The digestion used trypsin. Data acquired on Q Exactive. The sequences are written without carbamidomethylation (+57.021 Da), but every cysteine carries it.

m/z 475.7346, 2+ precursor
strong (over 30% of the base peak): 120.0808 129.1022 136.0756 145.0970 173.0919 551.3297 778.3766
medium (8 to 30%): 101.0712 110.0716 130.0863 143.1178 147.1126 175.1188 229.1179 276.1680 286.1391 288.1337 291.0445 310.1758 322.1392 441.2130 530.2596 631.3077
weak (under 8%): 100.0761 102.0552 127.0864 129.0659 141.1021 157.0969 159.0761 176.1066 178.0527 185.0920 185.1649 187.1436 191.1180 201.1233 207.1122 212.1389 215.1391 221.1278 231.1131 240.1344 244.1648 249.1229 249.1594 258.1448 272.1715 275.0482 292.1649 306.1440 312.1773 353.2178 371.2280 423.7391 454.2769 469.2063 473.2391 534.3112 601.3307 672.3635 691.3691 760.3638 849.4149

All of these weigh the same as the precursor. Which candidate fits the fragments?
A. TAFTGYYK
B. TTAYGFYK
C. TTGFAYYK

A: TAFTGYYK.

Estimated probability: 99%
Annotation:
- y1+, 147.1126
- y2+, 310.1758
- y3+, 473.2391
- y4+, 530.2596
- y5+, 631.3077
- y6+, 778.3766
- y7+, 849.4149
- b2+, 173.0919
- y1-H2O+, 129.1022
- y1-NH3+, 130.0863
- y6-H2O+, 760.3638
- a2+, 145.0970
- a3+, 292.1649
- TG internal, 159.0761
- FT-CO internal, 221.1278
- FT-H2O internal, 231.1131
- FT internal, 249.1229
- FTG-H2O internal, 288.1337
- FTG internal, 306.1440
- TGY internal, 322.1392
- FTGY internal, 469.2063
- imm(F), 120.0808
- imm(Y), 136.0756